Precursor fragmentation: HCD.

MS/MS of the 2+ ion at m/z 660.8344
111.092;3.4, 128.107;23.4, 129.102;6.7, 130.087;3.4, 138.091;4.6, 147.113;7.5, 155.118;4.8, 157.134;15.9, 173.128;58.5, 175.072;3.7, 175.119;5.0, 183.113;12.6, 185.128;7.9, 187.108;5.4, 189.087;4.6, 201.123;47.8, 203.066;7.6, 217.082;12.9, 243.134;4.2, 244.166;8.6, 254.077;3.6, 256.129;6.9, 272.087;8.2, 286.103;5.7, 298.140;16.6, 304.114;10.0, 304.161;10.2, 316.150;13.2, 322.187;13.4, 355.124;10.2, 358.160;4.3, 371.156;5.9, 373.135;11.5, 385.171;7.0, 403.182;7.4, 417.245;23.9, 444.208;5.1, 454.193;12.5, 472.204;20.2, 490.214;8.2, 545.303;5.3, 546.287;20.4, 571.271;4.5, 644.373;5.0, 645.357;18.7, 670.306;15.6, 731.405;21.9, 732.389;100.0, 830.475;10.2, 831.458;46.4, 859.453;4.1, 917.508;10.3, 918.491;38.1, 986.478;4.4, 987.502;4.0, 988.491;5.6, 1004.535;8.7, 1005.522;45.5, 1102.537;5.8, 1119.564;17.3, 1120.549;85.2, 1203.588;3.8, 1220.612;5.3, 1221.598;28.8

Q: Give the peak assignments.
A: {"y2 +RE": 304.161, "y3 +L": 417.245, "y4 +Q(+0.98)": 546.287, "y5 +V": 645.357, "y6 +S": 732.389, "y7 +V": 831.458, "y8 +S": 918.491, "y9 +S": 1005.522, "y10 +D": 1120.549, "y11 +T": 1221.598, "b2 +VT": 201.123, "b3 +D": 316.150, "b4 +S": 403.182, "b5 +S": 490.214, "y9-H2O": 987.502, "y9-NH3": 988.491, "y10-H2O": 1102.537, "y11-H2O": 1203.588, "b2-H2O": 183.113, "b3-H2O": 298.140, "b4-H2O": 385.171, "b5-H2O": 472.204, "b6-H2O": 571.271, "a2": 173.128, "SS internal": 175.072, "SV internal": 187.108, "TD-CO internal": 189.087, "DS internal": 203.066, "TD internal": 217.082, "Q(+0.98)L internal": 243.134, "TDS-H2O internal": 286.103, "TDS internal": 304.114}

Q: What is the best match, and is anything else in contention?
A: VTDSSVSVQ(+0.98)LRE, high

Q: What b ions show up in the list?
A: b2, b3, b4 and b5.